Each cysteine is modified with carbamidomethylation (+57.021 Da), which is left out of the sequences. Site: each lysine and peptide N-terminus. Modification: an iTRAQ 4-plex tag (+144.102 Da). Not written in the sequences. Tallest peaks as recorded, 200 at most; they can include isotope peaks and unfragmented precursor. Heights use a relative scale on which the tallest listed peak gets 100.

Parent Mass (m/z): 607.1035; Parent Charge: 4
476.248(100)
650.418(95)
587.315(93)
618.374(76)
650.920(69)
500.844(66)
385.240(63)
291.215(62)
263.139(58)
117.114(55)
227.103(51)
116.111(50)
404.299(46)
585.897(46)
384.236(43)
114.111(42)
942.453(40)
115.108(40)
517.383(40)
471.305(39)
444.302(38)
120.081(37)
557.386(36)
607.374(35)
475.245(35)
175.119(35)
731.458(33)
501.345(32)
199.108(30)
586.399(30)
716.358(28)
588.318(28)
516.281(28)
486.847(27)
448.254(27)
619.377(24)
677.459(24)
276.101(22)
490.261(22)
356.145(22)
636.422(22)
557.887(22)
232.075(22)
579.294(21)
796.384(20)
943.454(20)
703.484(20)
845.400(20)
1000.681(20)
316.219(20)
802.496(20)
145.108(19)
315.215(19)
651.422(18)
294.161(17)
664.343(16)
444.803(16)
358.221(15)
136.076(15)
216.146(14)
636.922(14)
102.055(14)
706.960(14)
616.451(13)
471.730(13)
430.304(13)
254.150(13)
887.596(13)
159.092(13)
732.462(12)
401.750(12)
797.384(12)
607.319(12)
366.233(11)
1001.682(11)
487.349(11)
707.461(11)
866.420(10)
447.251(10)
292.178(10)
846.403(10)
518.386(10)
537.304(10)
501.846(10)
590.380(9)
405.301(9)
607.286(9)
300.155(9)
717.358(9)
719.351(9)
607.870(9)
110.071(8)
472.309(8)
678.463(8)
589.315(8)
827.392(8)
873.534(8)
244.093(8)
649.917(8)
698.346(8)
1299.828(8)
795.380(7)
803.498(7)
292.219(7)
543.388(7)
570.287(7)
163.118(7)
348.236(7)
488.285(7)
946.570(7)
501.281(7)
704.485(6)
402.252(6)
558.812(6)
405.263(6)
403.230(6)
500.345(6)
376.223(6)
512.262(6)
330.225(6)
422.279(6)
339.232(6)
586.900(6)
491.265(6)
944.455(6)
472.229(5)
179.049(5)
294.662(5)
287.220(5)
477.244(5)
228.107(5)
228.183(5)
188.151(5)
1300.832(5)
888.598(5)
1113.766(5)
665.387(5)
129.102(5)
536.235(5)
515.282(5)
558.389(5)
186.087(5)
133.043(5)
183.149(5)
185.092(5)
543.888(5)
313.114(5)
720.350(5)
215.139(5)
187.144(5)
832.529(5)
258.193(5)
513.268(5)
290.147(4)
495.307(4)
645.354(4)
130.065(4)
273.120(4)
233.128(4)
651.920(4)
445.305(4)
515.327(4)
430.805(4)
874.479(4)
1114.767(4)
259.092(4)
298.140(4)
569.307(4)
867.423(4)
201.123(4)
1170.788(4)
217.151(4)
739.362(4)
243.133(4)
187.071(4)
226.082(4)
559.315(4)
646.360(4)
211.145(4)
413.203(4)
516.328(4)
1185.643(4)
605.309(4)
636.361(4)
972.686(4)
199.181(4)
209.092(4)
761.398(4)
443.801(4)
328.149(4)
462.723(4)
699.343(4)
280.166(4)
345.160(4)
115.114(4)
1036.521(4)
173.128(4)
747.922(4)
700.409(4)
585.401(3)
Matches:
* FLKPLLIGELAPEEPSLDR	almost certain, 99%
PTMs: only the fixed ones; Formula: C107[13C]6H185N25[15N]2O31; Calculated mass: 2424.3872 Da; Explained intensity: 45%; Cleavages seen: 17 of 18; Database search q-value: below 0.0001; Precursor neutral mass: 2424.385 Da; Order not fixed by the main ion series: P4-L5
Fragment ions: 175.119 y1; 290.147 y2; 403.230 y3; 490.261 y4; 587.315 y5; 294.161 y5++; 716.358 y6; 845.400 y7; 942.453 y8; 471.730 y8++; 292.178 b1; 405.263 b2; 677.459 b3; 339.232 b3++; 887.596 b5; 444.302 b5++; 1000.681 b6; 500.844 b6++; 1113.766 b7; 557.386 b7++; 1170.788 b8; 585.897 b8++; 1299.828 b9; 650.418 b9++; 706.960 b10++; 273.120 y2-NH3; 569.307 y5-H2O; 570.287 y5-NH3; 698.346 y6-H2O; 827.392 y7-H2O; 462.723 y8-H2O++; 761.398 y14-NH3++; 330.225 b3-H2O++; 972.686 a6; 298.140 internal APE; 300.155 internal IGE; 356.145 internal PEE; 413.203 internal PSLD; 102.055 imm E; 120.081 imm F; 145.108 intact tag; 114.111 reporter; 115.108 reporter; 115.114 reporter; 116.111 reporter; 117.114 reporter; 294.662 y5++ iso1; 444.803 b5++ iso1; 445.305 b5++ iso2; 472.229 y8++ iso1; 491.265 y4 iso1; 501.345 b6++ iso1; 501.846 b6++ iso2; 557.887 b7++ iso1; 558.389 b7++ iso2; 586.399 b8++ iso1; 586.900 b8++ iso2; 588.318 y5 iso1; 650.920 b9++ iso1; 651.422 b9++ iso2; 651.920 b9++ iso3; 678.463 b3 iso1; 699.343 y6-H2O iso1; 707.461 b10++ iso1; 717.358 y6 iso1; 846.403 y7 iso1; 888.598 b5 iso1; 943.454 y8 iso1; 944.455 y8 iso2; 1001.682 b6 iso1; 1114.767 b7 iso1; 1300.832 b9 iso1

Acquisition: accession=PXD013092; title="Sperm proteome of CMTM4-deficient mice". Source species: Mus musculus. Sample conditions: material: sperm; itraq mix: Cmtm4 knockout and wild type. Digestion protease: trypsin. MS/MS acquired on Q Exactive.